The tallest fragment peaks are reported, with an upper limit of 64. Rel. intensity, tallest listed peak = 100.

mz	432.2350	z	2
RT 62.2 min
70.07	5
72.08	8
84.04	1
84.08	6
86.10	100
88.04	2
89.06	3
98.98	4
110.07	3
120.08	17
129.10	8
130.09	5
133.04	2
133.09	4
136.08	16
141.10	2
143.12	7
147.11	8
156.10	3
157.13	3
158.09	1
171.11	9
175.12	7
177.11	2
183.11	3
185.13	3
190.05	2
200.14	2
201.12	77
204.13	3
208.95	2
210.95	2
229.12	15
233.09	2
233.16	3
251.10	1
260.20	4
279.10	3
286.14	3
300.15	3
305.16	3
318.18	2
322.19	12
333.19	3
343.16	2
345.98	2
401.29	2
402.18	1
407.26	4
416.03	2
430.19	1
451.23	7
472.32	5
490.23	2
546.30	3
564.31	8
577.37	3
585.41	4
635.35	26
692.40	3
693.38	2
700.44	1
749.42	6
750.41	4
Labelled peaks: y1 +R at 175.12, y2 +F at 322.19, y3 +E at 451.23, y4 +L at 564.31, y5 +A at 635.35, y5 2+ at 318.18, b2 +DI at 229.12, b3 +A at 300.15, y1-NH3 at 158.09, y2-NH3 at 305.16, y4-H2O at 546.30, a1 at 88.04, a2 at 201.12, int IA-CO at 157.13, int IA at 185.13, imm(E-H2O) at 84.04, imm(L/I) at 86.10, imm(F) at 120.08
Proposed sequence: DIALEFR
Estimated confidence: 99%
Modifications: none
Bond coverage: 5 of 6
Observed mass: 862.455 Da
Order not shown by the fragments: D1-I2
Probably mixed in: LGDGLFLK, 2+, precursor 431.76. Ions: y1 at 147.11, b2 at 171.11, y2 at 260.20, b3 at 286.14, y3 at 407.26, y5 at 577.37, y6 at 692.40, y7 at 749.42

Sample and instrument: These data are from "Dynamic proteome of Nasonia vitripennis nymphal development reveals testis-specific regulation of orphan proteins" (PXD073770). Biological source: Nasonia vitripennis. Proteolytic enzyme: trypsin. The mass spectrometer used for acquisition was Q Exactive HF.